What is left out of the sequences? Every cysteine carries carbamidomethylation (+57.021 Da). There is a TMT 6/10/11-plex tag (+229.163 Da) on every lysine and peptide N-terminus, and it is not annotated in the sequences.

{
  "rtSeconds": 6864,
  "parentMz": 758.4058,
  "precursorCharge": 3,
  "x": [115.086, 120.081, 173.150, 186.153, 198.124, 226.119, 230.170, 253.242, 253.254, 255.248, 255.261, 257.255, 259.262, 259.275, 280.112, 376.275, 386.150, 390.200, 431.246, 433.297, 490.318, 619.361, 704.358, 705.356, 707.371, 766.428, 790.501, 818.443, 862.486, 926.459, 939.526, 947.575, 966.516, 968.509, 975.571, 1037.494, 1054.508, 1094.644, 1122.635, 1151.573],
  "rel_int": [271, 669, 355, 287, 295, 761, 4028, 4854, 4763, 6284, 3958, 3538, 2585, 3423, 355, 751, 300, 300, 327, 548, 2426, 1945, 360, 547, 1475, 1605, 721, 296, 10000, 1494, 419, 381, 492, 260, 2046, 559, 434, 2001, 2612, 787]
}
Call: CKDIFPQCFEGGK
Est. probability: 99%
Other contenders: none
Modifications: only the fixed ones
Theoretical neutral mass: 2272.1953 Da
Precursor error: +0.1 ppm
Backbone bonds with an ion: 10 of 12
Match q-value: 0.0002
Species: Mytilus galloprovincialis
Residues the ladder does not order: K2-D3, P6-Q7
Interpreted peaks: 376.275 is y1 | 433.297 is y2 | 490.318 is y3 | 619.361 is y4 | 766.428 is y5 | 926.459 is y6 | 1151.573 is y8 | 390.200 is b1 | 862.486 is b3 | 975.571 is b4 | 1122.635 is b5 | 1037.494 is y7-NH3 | 947.575 is a4 | 1094.644 is a5 | 386.150 is internal PQC | 120.081 is immonium F | 230.170 is tag ion

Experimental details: The specimen is from Mytilus galloprovincialis. Sample conditions: material: oocytes; multiplexed conditions: seawater control, DMSO 1.5 M, ethylene glycol 1.5 M, each cryoprotectant with flash freezing or monitored slow freezing; fraction: 6. Proteins were proteolysed with trypsin. Data were collected on LTQ Orbitrap Elite.